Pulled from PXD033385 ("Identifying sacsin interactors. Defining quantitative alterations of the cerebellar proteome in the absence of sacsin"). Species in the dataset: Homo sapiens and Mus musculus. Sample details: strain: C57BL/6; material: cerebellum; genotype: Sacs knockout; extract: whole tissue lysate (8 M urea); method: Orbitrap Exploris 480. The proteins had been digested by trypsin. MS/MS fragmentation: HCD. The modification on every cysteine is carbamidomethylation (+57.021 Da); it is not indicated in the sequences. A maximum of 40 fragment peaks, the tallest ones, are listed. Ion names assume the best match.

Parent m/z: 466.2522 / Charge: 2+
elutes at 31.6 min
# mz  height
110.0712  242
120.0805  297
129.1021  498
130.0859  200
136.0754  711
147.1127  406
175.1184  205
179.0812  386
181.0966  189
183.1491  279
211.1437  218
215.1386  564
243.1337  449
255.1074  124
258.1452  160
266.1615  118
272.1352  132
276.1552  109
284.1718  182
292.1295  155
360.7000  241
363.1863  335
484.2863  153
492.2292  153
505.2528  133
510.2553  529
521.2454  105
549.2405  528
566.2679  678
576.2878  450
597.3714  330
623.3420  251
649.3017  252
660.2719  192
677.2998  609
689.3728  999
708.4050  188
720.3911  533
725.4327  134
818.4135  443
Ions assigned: 147.11 = y1 +K; 284.17 = y2 +H; 484.29 = y4 +SI; 597.37 = y5 +L; 725.43 = y6 +Q; 129.10 = y1-18; 130.09 = y1-17; 266.16 = y2-18; 708.41 = y6-17; 179.08 = a1; 110.07 = imm H; 136.08 = imm Y
Putative peptide: [Carbamyl]-YQLSIHK (high)
Chemical formula: C42H66N12O12
Error: -2.6 ppm
Observed mass: 930.490 Da